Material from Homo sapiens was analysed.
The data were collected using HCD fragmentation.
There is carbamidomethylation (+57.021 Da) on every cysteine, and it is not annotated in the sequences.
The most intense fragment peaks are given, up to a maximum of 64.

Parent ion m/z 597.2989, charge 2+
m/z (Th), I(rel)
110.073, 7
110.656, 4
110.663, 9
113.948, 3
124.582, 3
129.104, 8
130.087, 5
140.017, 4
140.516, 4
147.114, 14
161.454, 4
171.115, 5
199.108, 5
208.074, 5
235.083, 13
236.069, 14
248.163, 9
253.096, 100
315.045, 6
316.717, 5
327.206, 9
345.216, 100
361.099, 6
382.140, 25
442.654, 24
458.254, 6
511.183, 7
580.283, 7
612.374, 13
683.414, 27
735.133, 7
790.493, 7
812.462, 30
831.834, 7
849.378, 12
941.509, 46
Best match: DHEEAGPLPTK [confident, 99%]
Modified residues: none
Formula: C51H80N14O19
Theoretical neutral mass: 1192.5724 Da
Share of listed intensity explained: 78%
Bonds covered: 7 of 10
Precursor neutral mass: 1192.583 Da
Assignments: y1 (147.114), y2 (248.163), y3 (345.216), y6 (612.374), y7 (683.414), y8 (812.462), y9 (941.509), b2 (253.096), b3 (382.140), b4 (511.183), b8 (849.378), y1-H2O (129.104), y1-NH3 (130.087), y3-H2O (327.206), b2-H2O (235.083), internal-PT-CO (171.115), internal-PT (199.108), immonium H (110.073)